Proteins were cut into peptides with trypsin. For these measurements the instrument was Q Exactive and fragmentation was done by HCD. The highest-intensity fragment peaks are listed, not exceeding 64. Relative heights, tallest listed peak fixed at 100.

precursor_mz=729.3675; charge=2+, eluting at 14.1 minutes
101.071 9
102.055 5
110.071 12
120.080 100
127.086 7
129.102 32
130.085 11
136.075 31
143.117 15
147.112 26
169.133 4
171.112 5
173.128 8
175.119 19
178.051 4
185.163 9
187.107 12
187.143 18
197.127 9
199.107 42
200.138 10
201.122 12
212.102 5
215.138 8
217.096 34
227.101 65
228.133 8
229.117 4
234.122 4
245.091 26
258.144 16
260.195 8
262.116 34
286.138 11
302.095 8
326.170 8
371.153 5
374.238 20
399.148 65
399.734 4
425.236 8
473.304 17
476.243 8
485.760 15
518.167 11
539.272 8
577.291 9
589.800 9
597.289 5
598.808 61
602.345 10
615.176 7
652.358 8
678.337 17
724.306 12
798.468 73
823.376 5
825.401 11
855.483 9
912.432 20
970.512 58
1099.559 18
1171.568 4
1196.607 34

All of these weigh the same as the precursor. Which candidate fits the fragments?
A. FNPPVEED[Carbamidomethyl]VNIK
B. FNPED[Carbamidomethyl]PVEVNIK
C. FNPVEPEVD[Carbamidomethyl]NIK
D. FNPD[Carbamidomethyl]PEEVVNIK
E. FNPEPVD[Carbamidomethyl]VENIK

Select B (FNPED[Carbamidomethyl]PVEVNIK). Matching b and y ions: 8 for A, 13 for B, 8 for C, 8 for D and 10 for E.

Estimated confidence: 0.90
Fragment annotation:
120.080 → Imm-F
798.468 → y7
399.148 → internal PED[Carbamidomethyl]
227.101 → internal PE
598.808 → y10^2
970.512 → y8
199.107 → internal PE-28
262.116 → b2
1196.607 → y10
129.102 → y1-18
147.112 → y1
245.091 → b2-17
374.238 → y3
1099.559 → y9
473.304 → y4
485.760 → y8^2
201.122 → internal VE-28
724.306 → internal PED[Carbamidomethyl]PVE
130.085 → y1-17
200.138 → internal NI-28
602.345 → y5
589.800 → y10-18^2
197.127 → internal PV
302.095 → internal ED[Carbamidomethyl]
228.133 → internal NI
326.170 → internal PVE
652.358 → internal PVEVNI
260.195 → y2
425.236 → internal PVEV
212.102 → internal NP
102.055 → Imm-E
234.122 → a2
229.117 → internal VE
399.734 → y7^2
169.133 → internal PV-28